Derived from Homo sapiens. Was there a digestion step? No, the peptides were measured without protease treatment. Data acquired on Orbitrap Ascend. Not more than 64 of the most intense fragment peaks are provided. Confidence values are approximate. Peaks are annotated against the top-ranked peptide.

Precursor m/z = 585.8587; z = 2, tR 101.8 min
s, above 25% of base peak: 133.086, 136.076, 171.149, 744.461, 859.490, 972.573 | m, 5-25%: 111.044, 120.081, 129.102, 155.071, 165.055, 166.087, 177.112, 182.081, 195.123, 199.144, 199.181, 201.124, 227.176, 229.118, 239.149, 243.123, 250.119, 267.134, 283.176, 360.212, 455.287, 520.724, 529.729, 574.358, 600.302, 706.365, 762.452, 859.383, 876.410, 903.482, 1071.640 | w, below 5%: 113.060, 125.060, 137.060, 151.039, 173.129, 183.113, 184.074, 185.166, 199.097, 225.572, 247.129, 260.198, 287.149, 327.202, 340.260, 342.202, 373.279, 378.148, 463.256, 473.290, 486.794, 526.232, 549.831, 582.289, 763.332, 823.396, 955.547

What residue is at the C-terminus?
Lysine (K).

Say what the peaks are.
129.102: y1-H2O; 171.149: a2; 199.144: b2; 260.198: y2; 373.279: y3; 486.794: y9++; 574.358: y5; 744.461: y7; 859.490: y8; 955.547: y9-NH3; 972.573: y9; 1071.640: y10

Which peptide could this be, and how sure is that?
VVLDGLSNILK
Probability: 0.99
Other contenders: none